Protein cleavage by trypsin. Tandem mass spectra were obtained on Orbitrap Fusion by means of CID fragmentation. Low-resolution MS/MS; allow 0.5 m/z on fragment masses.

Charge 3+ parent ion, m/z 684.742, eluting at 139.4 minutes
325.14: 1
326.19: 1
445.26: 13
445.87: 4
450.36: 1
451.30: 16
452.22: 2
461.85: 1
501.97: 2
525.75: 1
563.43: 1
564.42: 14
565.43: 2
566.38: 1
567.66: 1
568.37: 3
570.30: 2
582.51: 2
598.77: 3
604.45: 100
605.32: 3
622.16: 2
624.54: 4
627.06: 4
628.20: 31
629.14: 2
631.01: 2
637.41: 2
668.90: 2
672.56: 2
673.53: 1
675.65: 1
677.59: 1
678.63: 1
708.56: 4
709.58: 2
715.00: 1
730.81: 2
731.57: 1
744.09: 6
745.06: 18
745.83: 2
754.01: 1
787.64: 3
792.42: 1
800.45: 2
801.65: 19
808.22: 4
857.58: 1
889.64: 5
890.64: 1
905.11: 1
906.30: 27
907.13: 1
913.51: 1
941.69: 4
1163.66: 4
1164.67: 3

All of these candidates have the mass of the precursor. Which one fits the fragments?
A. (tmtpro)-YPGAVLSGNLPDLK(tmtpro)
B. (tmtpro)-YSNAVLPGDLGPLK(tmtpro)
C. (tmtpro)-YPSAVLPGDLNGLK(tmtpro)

Which one? A, (tmtpro)-YPGAVLSGNLPDLK(tmtpro). The matched b and y ions number 11 for A, 4 for B and 4 for C.

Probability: 0.98
Peaks accounted for: 451.30 y1 | 564.42 y2 | 889.64 y5 | 445.26 y5^2 | 1163.66 b9 | 582.51 b9^2 | 801.65 b13^2 | 604.45 b3-H2O | 452.22 y1 iso1 | 605.32 b3-H2O iso1 | 890.64 y5 iso1 | 1164.67 b9 iso1